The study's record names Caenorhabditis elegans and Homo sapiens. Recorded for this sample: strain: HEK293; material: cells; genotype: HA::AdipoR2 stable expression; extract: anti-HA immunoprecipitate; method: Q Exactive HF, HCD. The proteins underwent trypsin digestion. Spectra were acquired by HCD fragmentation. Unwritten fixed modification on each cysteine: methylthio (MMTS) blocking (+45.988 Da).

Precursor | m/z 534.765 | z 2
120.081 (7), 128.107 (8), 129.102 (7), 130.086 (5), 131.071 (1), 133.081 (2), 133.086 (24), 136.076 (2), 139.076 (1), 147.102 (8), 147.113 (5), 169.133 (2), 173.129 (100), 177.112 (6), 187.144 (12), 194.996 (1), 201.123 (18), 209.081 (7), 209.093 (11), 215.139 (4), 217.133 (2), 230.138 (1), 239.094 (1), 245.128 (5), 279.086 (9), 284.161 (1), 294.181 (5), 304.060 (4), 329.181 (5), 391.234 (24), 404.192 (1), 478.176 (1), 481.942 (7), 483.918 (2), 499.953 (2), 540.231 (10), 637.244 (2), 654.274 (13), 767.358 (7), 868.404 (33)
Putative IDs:
* TVTINCPFK | 99%
Molecular formula: C47H77N11O13S2 | Calculated mass: 1067.5144 Da | Explained intensity: 73% | Bonds covered: 7 of 8 | From protein: Polymeric immunoglobulin receptor (PIGR, P01833) | Organism: Homo sapiens | Measured neutral mass: 1067.515 Da | Residues the ladder does not order: T1-V2
Annotated peaks:
120.081  immonium F
129.102  y(1)-H2O
130.086  y(1)-NH3
147.113  y(1)
173.129  a(2)
187.144  int TI-CO
201.123  b(2)
215.139  int TI
217.133  int PF-CO
245.128  int PF
284.161  b(3)-H2O
294.181  y(2)
329.181  int TIN
391.234  y(3)
478.176  int TINC
540.231  y(4)
637.244  y(5)-NH3
654.274  y(5)
767.358  y(6)
868.404  y(7)